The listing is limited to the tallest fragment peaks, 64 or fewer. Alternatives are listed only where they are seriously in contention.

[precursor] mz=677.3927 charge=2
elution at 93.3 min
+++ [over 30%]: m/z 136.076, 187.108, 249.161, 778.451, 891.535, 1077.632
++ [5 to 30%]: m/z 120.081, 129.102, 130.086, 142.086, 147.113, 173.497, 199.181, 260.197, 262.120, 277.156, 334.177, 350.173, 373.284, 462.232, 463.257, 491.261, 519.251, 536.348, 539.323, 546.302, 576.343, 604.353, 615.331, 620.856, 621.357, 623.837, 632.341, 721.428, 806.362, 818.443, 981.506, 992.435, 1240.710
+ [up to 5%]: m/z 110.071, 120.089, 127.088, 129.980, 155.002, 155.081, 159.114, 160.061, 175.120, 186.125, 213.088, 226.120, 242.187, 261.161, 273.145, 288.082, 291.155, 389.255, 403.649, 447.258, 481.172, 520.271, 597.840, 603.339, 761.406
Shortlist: {"IYK[Carboxymethyl]IGQGYLIK": "likely"}
Precursor neutral mass: 1352.771 Da
Ion assignments:
  147.11 y1
  260.20 y2
  373.28 y3
  536.35 y4
  721.43 y6
  778.45 y7
  891.54 y8
  1077.63 y9
  539.32 y9++
  1240.71 y10
  620.86 y10++
  277.16 b2
  463.26 b3
  576.34 b4
  818.44 b7
  981.51 b8
  491.26 b8++
  604.35 b10++
  129.10 y1-H2O
  130.09 y1-NH3
  242.19 y2-H2O
  249.16 a2
  334.18 int GYL
  350.17 int YK[Carboxymethyl]
  136.08 imm(Y)
  621.36 y10++ isotope

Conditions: The sample was obtained from Homo sapiens. Enzyme used for proteolysis: trypsin. The instrument used was Orbitrap Fusion.